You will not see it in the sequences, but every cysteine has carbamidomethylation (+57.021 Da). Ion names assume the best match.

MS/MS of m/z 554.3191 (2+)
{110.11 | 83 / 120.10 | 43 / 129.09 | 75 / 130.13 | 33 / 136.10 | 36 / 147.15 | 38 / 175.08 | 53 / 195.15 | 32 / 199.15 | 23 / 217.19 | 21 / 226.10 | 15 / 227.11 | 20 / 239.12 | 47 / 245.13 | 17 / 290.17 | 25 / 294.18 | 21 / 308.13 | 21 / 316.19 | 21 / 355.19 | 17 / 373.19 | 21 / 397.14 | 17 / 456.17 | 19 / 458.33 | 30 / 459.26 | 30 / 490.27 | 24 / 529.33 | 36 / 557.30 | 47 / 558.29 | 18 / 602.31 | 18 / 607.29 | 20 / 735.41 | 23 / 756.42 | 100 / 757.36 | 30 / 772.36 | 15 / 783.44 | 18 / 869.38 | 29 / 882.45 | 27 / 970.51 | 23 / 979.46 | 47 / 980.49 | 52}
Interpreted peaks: {"y1 +K": 147.15, "y2 +F": 294.18, "y5 +NQA": 607.29, "y6 +K": 735.41, "y7 +F": 882.45, "y8 +P": 979.46, "y8++": 490.27, "b2 +KP": 226.10, "b3 +F": 373.19, "b5++ +KN": 308.13, "y1-H2O": 129.09, "b3-H2O": 355.19, "F immonium": 120.10}
Peptide candidates:
  KPFKNQAFK - 0.99
Mods: none; Elemental formula: C53H82N14O12; Calculated monoisotopic mass: 1106.6237 Da; Backbone bonds with an ion: 7 of 8; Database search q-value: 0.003; From protein: Alkyl hydroperoxide reductase C (ahpC, P0AE10); Protein positions: 9-17; Precursor neutral mass: 1106.624 Da; Specificity: one end was not made by the enzyme

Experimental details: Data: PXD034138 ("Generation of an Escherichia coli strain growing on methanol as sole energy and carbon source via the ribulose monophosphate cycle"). The sample analysed here came from Escherichia coli. Sample details: material: cells. Cleavage enzyme: trypsin. The measurements were made on Orbitrap Fusion Lumos. Low-resolution MS/MS; allow 0.5 m/z on fragment masses.